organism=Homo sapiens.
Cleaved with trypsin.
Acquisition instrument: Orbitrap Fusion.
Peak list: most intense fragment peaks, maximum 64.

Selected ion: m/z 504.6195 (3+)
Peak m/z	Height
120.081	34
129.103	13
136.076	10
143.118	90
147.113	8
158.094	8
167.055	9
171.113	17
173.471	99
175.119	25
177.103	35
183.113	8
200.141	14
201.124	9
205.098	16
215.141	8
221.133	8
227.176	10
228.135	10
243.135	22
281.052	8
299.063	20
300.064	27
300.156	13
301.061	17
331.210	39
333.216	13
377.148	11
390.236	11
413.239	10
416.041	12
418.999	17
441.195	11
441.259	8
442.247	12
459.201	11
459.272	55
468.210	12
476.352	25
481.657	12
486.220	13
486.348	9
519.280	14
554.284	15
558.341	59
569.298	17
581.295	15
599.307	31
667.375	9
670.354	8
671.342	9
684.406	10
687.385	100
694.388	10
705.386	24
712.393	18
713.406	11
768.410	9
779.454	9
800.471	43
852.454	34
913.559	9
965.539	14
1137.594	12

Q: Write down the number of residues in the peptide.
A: A total of 14 residues.

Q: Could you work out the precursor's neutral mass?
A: Result 1510.837 Da; calc: (m/z − 1.00728) × 3.

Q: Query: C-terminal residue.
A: R (arginine).

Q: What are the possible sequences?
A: LGEGELLLEVQGVR
Probability correct: 99%
Other candidates: none

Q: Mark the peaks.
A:
143.118  a2
158.094  y1-NH3
171.113  b2
175.119  y1
200.141  internal-VQ-CO
215.141  internal-EL-CO
227.176  internal-LL
228.135  internal-VQ
243.135  internal-EL
300.156  b3
331.210  y3
413.239  internal-GELL
441.259  y4-H2O
442.247  y4-NH3
459.272  y4
468.210  b5-H2O
486.220  b5
558.341  y5
581.295  b6-H2O
599.307  b6
670.354  y6-NH3
687.385  y6
694.388  b7-H2O
712.393  b7
800.471  y7
913.559  y8

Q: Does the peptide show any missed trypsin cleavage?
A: The peptide contains none.

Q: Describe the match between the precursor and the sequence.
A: Calculation gives m/z 504.6191, hence an error of +0.8 ppm.